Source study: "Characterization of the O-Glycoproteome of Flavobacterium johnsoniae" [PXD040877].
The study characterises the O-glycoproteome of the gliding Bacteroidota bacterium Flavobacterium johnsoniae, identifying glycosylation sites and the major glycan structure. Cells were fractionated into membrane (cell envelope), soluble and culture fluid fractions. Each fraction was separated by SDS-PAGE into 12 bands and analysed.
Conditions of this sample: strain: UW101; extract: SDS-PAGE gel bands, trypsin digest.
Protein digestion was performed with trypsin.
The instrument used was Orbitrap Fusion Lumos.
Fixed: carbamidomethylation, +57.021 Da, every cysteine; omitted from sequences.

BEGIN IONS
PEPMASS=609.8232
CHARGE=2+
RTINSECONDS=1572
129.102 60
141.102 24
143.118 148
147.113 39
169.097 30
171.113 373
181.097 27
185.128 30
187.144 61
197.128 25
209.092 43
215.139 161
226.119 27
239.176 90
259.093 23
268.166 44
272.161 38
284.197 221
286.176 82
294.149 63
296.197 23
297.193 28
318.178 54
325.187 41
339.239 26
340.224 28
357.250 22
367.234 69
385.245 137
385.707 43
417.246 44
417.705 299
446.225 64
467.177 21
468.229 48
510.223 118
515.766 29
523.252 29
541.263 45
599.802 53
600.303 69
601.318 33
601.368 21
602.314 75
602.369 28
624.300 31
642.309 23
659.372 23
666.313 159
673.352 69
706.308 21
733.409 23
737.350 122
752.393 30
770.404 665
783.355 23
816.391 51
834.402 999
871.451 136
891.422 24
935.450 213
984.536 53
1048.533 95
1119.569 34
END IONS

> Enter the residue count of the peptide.
Its length is 12 residues.

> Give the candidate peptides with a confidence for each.
VALTPAGVSEM[Oxidation]K
Estimated confidence: 0.99
Next best: none in contention

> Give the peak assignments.
mz,ion
147.113,y1
294.149,y2
510.223,y4
666.313,y6
737.350,y7
834.402,y8
417.705,y8++
935.450,y9
468.229,y9++
1048.533,y10
1119.569,y11
171.113,b2
284.197,b3
385.245,b4
129.102,y1-H2O
446.225,y4-CH4SO
602.314,y6-CH4SO
673.352,y7-CH4SO
770.404,y8-CH4SO
816.391,y8-H2O
385.707,y8-CH4SO++
871.451,y9-CH4SO
984.536,y10-CH4SO
515.766,y10-H2O++
367.234,b4-H2O
143.118,a2
357.250,a4
141.102,internal PA-CO
169.097,internal PA
185.128,internal AL
187.144,internal LT-CO
197.128,internal LT-H2O
215.139,internal LT
226.119,internal PAG
268.166,internal ALT-H2O
286.176,internal ALT
325.187,internal PAGV
541.263,internal PAGVSE

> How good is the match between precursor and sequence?
The deviation from the calculated m/z of 609.8236 is -0.6 ppm.